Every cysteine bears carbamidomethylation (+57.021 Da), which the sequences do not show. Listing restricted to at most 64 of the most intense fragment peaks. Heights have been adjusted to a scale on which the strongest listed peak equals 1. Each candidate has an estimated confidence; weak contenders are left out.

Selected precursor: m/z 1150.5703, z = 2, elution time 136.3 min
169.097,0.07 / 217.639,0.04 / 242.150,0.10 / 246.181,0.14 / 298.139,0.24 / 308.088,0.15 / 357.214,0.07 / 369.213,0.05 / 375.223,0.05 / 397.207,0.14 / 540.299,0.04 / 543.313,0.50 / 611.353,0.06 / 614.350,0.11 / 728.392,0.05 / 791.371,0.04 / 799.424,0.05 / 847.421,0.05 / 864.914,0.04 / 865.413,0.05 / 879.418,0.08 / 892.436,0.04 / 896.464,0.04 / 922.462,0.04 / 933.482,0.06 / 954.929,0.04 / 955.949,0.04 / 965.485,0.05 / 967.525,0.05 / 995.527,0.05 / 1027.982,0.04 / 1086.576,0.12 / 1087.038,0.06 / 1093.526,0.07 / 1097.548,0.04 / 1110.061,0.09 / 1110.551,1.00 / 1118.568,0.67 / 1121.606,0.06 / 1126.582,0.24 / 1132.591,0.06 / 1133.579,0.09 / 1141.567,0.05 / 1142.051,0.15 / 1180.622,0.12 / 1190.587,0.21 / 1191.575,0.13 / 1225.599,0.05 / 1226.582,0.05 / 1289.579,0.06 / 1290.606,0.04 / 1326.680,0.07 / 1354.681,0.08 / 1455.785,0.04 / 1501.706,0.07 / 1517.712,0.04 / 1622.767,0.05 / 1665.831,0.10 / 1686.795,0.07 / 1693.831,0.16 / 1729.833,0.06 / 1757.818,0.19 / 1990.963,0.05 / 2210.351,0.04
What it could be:
* LQESAPNRVDPFM[Oxidation]ANAPAEVK - firm, 99%
Calculated mass: 2299.1267 Da | Precursor error: -0.3 ppm | Bond coverage: 13 of 20 | Precursor neutral mass: 2299.126 Da | Order taken from the database: L1-Q2, S4-R8, P17-A18, V20-K21
Ion assignments:
1110.551 b10
1118.568 precursor-CH4SO 2+
543.313 y5
298.139 internal-PAE
1126.582 y11-CH4SO
1190.587 y11
1757.818 b16
1693.831 b16-CH4SO
1142.051 precursor-NH3 2+
246.181 y2
397.207 internal-PAEV
614.350 y6
242.150 b2
879.418 b16 2+
1354.681 b12
1326.680 a12
169.097 internal-AP
1686.795 b15
1093.526 y10
357.214 y3-H2O
1501.706 b13
933.482 y18-CH4SO 2+
1729.833 a16
375.223 y3
799.424 y8
728.392 y7
967.525 a9
995.527 b9
1990.963 b19-CH4SO
965.485 y18 2+
1141.567 precursor-H2O 2+
896.464 b8
1027.982 b19 2+

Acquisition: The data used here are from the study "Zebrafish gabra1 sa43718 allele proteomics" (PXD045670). Organism of origin: Danio rerio. Sample details: material: whole brain homogenate. The enzyme used for digestion was trypsin. Spectrometer: Q Exactive.